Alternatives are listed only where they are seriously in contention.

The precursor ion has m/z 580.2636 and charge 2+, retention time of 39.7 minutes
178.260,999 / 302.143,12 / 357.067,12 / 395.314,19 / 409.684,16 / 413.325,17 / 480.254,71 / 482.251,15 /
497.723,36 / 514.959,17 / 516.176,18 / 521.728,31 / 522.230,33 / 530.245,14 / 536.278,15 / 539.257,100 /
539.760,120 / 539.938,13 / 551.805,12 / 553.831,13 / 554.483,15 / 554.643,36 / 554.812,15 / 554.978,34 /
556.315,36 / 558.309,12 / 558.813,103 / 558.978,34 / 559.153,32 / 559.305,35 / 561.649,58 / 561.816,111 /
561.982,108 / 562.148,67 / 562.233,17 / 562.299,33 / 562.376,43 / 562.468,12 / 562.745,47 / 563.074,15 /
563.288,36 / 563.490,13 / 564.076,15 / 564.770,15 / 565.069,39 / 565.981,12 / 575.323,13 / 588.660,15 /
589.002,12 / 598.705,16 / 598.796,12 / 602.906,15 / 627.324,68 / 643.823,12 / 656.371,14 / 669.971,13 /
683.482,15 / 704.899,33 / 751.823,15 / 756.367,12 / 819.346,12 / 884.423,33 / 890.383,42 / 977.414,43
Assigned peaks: 409.684 b6-H2O++ | 480.254 y4 | 497.723 b8++ | 516.176 b4-NH3 | 627.324 y5 | 756.367 y6 | 819.346 b6-NH3 | 884.423 y7 | 890.383 b7-NH3 | 977.414 b8-NH3
Sequence: QM[+15.9949]QEFRASF
How sure: good
PTMs: oxidation on M2; Calculated monoisotopic mass: 1158.5128 Da; Precursor mass error: -0.1 ppm; Explained intensity: 12%; Protein match: Alpha-actinin-4 (ACTN4, O43707); Residues: 766-774; Precursor neutral mass: 1158.513 Da; Order taken from the database: Q1-M2, R6-S8

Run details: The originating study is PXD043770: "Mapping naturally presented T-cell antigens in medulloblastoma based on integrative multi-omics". Taxonomy: Homo sapiens. Conditions of this sample: material: brain tumor tissue; clinical group: medulloblastoma; extract: HLA class I immunoprecipitation (W6/32). No protease step here; the peptides were measured undigested. Fragmentation: CID; instrument: Orbitrap Fusion Lumos.